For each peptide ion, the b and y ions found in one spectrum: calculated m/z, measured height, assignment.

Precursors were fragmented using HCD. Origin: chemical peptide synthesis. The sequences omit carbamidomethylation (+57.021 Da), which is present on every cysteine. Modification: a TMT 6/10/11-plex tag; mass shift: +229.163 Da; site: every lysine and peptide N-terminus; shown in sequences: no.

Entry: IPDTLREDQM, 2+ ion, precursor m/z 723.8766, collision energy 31
- 278.117=200 (y2)
- 343.254=9999 (b1)
- 463.287=600 (b6^2+)
- 527.808=300 (b7^2+)
- 552.753=300 (y9^2+)
- 555.334=3300 (b3)
- 585.322=8700 (b8^2+)
- 649.351=900 (b9^2+)
- 656.382=600 (b4)
- 678.288=100 (y5)
- 769.466=500 (b5)
- 892.419=2600 (y7)
- 1007.446=100 (y8)
- 1104.499=5400 (y9)

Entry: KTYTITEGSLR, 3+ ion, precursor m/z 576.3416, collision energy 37
- 175.119=9501 (y1)
- 288.203=800 (y2)
- 294.218=1800 (b1^2+)
- 344.742=3401 (b2^2+)
- 426.273=5698 (b3^2+)
- 432.257=8500 (y4)
- 476.797=9799 (b4^2+)
- 533.339=6899 (b5^2+)
- 561.299=2900 (y5)
- 583.863=7597 (b6^2+)
- 587.428=900 (b1)
- 648.384=5698 (b7^2+)
- 662.347=7499 (y6)
- 676.895=9999 (b8^2+)
- 688.476=700 (b2)
- 720.411=6801 (b9^2+)
- 775.431=5200 (y7)
- 776.953=3501 (b10^2+)
- 851.539=900 (b3)
- 876.479=6699 (y8)
- 952.587=1899 (b4)
- 1039.542=3798 (y9)
- 1065.671=900 (b5)
- 1140.589=5097 (y10)

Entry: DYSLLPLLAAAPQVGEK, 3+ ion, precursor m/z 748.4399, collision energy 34
- 376.276=1300 (y1)
- 443.763=3999 (y6^2+)
- 479.282=500 (y7^2+)
- 505.318=700 (y2)
- 562.340=4199 (y3)
- 595.292=400 (b3)
- 661.408=2300 (y4)
- 708.377=2500 (b4)
- 789.467=500 (y5)
- 821.461=9301 (b5)
- 886.520=9999 (y6)
- 918.513=300 (b6)
- 957.557=1300 (y7)
- 1028.594=700 (y8)
- 1031.597=3401 (b7)
- 1099.631=600 (y9)
- 1144.682=700 (b8)
- 1215.719=500 (b9)
- 1286.756=700 (b10)
- 1357.793=1200 (b11)

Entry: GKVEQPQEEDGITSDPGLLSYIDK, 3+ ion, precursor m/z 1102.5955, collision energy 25
- 376.276=1100 (y1)
- 436.784=300 (b4^2+)
- 491.303=500 (y2)
- 500.813=500 (b5^2+)
- 604.387=600 (y3)
- 613.369=300 (b7^2+)
- 617.866=1899 (y9^2+)
- 675.379=200 (y10^2+)
- 677.890=600 (b8^2+)
- 718.895=100 (y11^2+)
- 742.411=700 (b9^2+)
- 767.450=700 (y4)
- 769.419=300 (y12^2+)
- 799.925=3300 (b10^2+)
- 828.436=1000 (b11^2+)
- 854.482=1999 (y5)
- 872.561=200 (b4)
- 884.978=3601 (b12^2+)
- 935.502=1700 (b13^2+)
- 967.566=1300 (y6)
- 979.018=1100 (b14^2+)
- 1000.619=900 (b5)
- 1036.531=9999 (b15^2+)
- 1041.028=100 (y17^2+)
- 1085.057=300 (b16^2+)
- 1113.568=300 (b17^2+)
- 1137.672=300 (y8)
- 1153.584=500 (y19^2+)
- 1170.110=1400 (b18^2+)
- 1217.613=100 (y20^2+)
- 1226.652=1300 (b19^2+)
- 1234.724=5698 (y9)
- 1270.168=400 (b20^2+)
- 1349.751=700 (y10)
- 1351.700=400 (b21^2+)
- 1436.783=700 (y11)
- 1465.755=600 (b23^2+)
- 1537.831=1000 (y12)
- 1598.843=200 (b10)
- 1707.937=500 (y14)
- 1768.948=200 (b12)